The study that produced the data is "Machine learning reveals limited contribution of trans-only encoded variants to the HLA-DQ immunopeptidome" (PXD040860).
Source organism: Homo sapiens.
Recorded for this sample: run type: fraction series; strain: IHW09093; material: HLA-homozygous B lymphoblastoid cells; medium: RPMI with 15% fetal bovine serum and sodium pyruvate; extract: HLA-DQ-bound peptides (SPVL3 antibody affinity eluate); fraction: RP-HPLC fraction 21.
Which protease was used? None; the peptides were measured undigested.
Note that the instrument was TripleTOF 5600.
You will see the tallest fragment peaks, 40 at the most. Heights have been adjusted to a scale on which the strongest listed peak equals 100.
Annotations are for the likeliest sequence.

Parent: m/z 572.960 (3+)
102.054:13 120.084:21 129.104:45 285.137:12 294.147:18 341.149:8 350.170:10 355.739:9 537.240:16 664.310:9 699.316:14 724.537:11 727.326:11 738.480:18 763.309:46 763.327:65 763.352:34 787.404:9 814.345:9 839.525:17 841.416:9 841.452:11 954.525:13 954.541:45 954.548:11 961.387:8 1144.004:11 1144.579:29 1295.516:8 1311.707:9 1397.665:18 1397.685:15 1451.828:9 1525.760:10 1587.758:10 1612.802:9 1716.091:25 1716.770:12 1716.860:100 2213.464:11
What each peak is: y2 = 294.147; y4 = 537.240; y6 = 763.327; b6 = 738.480; b7 = 839.525; b8 = 954.541; y1-H2O = 129.104; y8-H2O = 961.387; precursor = 1716.860; int PEN = 341.149; Imm-E = 102.054; Imm-F = 120.084
Best candidate: LKVHFLTDPENEM(ox)K (probable, 90%)
Modified residues: oxidation on M13
Elemental formula: C76H121N19O24S
Calculated monoisotopic mass: 1715.8553 Da
Backbone bonds with an ion: 5 of 13
From protein: Tumor necrosis factor alpha-induced protein 3 (TNFAIP3, P21580)
Species: Homo sapiens
Observed mass: 1715.858 Da
Order taken from the database: L1-L6, P9-E10, N11-E12, M13-K14